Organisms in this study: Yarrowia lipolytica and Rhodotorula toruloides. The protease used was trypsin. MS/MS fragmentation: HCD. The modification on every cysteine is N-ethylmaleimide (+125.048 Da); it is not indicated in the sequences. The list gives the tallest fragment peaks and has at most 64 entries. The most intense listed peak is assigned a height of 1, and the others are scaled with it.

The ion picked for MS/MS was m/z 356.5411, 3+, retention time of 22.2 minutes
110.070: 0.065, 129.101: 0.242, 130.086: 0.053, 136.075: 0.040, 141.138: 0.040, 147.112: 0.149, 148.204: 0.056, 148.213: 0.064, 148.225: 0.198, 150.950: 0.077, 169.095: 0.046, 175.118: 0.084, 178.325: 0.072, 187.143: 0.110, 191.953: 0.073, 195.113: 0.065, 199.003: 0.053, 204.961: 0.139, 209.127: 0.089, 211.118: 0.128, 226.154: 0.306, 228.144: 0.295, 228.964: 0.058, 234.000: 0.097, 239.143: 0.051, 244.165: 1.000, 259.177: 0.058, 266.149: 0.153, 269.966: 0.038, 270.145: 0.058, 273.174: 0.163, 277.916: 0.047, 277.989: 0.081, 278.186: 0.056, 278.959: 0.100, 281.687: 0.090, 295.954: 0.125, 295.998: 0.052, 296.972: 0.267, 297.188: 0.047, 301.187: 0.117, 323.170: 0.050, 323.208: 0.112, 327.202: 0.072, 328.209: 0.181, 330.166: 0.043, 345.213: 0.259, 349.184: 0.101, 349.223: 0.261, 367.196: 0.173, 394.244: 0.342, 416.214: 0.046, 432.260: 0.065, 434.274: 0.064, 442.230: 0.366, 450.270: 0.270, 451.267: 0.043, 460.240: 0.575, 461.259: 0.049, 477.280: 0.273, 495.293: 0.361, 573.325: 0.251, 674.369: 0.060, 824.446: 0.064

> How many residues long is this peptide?
The peptide is 10 residues long.

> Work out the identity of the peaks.
y1 (147.112) | y2 (244.165) | y3 (345.213) | y4 (460.240) | y5 (573.325) | y6 (674.369) | b2 (226.154) | b3 (323.208) | b4 (394.244) | b5 (495.293) | b8 (824.446) | b9++ (461.259) | y1-H2O (129.101) | y1-NH3 (130.086) | y3-H2O (327.202) | y4-H2O (442.230) | b2-NH3 (209.127) | b5-H2O (477.280) | b5-H2O++ (239.143) | int PA (169.095) | int PP (195.113) | int PPA (266.149) | int PAT (270.145) | int TID (330.166) | int PPAT (367.196)

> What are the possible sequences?
1. KPPATIDTPK, very strong

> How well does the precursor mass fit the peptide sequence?
theoretical_mz=356.5414; error=-0.7 ppm.

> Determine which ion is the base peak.
m/z 244.165 is identified as y2, representing the last 2 residues (PK), charge 1+.